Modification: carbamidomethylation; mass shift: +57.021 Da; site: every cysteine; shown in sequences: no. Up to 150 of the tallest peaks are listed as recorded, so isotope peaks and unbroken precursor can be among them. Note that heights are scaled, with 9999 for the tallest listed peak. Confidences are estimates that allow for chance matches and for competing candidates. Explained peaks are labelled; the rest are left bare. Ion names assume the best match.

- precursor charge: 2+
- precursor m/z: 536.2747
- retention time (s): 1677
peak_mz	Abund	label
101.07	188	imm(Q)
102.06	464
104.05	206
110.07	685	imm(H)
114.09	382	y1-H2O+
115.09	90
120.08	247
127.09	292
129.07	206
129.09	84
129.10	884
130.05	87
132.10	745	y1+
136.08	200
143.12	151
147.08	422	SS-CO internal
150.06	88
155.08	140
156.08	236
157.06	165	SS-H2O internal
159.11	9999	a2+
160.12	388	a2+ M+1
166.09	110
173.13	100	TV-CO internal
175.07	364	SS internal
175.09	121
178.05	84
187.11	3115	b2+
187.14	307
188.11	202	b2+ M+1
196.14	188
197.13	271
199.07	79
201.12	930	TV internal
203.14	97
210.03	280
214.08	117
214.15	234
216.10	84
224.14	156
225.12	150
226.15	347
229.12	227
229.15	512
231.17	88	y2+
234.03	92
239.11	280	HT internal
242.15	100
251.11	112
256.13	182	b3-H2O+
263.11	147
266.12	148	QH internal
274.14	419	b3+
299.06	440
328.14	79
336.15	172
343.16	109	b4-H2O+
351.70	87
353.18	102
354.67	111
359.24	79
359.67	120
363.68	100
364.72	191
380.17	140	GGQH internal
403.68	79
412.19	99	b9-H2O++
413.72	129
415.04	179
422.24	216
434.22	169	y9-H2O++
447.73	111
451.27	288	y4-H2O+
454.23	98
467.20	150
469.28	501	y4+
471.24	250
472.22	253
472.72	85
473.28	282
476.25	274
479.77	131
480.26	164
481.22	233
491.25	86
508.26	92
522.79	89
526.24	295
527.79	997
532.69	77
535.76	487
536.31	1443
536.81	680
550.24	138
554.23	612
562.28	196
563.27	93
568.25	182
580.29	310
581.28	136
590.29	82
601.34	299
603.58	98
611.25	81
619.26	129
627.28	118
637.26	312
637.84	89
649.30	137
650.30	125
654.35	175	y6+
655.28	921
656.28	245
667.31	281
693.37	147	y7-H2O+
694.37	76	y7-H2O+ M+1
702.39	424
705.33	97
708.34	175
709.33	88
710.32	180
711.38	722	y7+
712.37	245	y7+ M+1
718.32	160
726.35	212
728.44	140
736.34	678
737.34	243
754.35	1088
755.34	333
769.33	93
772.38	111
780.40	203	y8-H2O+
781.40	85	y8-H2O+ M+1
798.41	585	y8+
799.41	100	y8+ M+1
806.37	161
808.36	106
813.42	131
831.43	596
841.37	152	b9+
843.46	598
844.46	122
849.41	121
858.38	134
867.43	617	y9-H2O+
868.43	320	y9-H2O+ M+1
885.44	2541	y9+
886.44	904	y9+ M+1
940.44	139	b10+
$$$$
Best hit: SVSSGGQHTVL
Probability: 99%
Calculated mass: 1070.5356 Da
Intensity explained: 51%
Cleavages seen: 7 of 10
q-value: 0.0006
Protein: Regulator of chromosome condensation (RCC1, P18754)
Organism: Homo sapiens
Order not shown by the fragments: S1-V2, G6-Q7, H8-T9

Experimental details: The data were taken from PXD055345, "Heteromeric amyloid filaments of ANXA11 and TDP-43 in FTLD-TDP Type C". The sample was prepared from Homo sapiens. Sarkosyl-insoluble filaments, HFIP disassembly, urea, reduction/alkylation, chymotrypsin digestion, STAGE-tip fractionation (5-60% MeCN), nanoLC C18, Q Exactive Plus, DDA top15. The sample: material: prefrontal cortex, sarkosyl-insoluble filament extract; clinical group: FTLD-TDP type C; extract: sarkosyl-insoluble, chymotrypsin digest; fraction: 1. Enzyme: chymotrypsin. The measurements used Q Exactive Plus as the mass spectrometer and HCD for fragmentation.